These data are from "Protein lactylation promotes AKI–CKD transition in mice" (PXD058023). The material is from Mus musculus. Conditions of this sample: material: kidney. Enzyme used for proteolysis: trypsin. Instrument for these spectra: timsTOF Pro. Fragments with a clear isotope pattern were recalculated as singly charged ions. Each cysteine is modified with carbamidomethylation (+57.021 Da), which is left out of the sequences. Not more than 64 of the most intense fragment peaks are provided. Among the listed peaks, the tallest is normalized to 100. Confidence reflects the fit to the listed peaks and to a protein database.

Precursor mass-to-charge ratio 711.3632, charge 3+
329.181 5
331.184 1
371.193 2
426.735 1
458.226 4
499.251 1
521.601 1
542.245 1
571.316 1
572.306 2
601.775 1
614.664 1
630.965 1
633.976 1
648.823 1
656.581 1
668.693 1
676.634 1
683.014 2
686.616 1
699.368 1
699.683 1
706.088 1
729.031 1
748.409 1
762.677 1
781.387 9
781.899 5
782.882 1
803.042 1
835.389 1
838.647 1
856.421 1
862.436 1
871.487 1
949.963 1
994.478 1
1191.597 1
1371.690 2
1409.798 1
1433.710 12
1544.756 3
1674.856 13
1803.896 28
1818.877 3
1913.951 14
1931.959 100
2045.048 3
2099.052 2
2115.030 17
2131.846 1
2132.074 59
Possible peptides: {"SIQEIQELDK(hib)DDESLRK": "85%"}
Calculated mass: 2131.0645 Da
Precursor mass error: +1.6 ppm
Bonds covered: 8 of 16
Peak labels: b3 329.181, internal-IQE 371.193, b4 458.226, internal-QEIQ 499.251, b5 571.316, b6 699.368, y12++ 781.387, y7 862.436, y9 1191.597, y11 1433.710, y12-NH3 1544.756, y13 1674.856, y14 1803.896, y15-H2O 1913.951, y15 1931.959, y16 2045.048, precursor 2132.074